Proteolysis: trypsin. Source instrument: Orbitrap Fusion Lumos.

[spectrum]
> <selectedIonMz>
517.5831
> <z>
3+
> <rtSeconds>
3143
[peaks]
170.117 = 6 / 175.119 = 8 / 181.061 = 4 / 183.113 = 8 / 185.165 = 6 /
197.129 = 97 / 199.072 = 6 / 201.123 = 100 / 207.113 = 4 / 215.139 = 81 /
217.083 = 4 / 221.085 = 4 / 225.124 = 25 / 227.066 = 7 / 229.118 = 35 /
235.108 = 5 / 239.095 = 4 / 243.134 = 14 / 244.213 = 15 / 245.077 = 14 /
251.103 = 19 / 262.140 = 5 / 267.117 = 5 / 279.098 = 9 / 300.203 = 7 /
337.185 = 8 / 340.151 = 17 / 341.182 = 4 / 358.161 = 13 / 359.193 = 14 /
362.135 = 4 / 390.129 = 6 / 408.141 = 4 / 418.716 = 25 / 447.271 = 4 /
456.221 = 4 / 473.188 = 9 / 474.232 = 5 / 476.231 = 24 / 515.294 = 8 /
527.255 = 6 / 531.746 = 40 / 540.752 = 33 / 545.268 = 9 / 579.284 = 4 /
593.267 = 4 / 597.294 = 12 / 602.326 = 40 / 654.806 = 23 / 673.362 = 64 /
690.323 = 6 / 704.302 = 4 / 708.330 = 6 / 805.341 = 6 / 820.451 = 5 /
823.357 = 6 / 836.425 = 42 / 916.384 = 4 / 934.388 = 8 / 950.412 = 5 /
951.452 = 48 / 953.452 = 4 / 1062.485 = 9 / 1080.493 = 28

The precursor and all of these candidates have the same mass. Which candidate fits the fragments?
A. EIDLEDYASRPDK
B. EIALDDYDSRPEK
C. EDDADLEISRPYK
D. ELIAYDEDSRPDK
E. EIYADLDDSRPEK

A
Matched b and y fragment ions: 16 for A, 2 for B, 1 for C, 6 for D and 2 for E.

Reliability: 99%
Fragment matches:
y(2) 262.140
y(3) 359.193
y(4) 515.294
y(5) 602.326
y(6) 673.362
y(6) 2+ 337.185
y(7) 836.425
y(7) 2+ 418.716
y(8) 951.452
y(8) 2+ 476.231
y(9) 1080.493
y(9) 2+ 540.752
y(10) 2+ 597.294
y(11) 2+ 654.806
b(2) 243.134
b(3) 358.161
y(3)-H2O 341.182
y(9)-H2O 1062.485
y(9)-H2O 2+ 531.746
b(2)-H2O 225.124
b(3)-H2O 340.151
a(2) 215.139
int ID-CO 201.123
int YA-CO 207.113
int ED-CO 217.083
int ED-H2O 227.066
int ID 229.118
int YA 235.108
int ED 245.077
int DY-CO 251.103
int DY 279.098
int EDY-H2O 390.129
int EDY 408.141
int SRPD 456.221
int DLED 473.188